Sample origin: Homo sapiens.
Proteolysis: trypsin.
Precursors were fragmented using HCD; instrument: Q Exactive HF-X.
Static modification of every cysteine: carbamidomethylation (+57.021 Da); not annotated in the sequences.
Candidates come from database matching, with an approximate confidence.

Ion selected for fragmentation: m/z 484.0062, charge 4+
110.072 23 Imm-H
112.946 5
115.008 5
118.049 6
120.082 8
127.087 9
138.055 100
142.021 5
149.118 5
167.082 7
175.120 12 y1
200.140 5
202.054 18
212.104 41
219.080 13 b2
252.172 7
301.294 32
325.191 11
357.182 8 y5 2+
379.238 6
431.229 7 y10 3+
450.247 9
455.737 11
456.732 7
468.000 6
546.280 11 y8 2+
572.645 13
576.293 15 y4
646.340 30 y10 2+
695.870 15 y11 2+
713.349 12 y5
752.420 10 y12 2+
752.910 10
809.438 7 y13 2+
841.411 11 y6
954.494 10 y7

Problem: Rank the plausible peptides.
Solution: AM(ox)PNLVSLHLQHCQIR
Match probability: 99%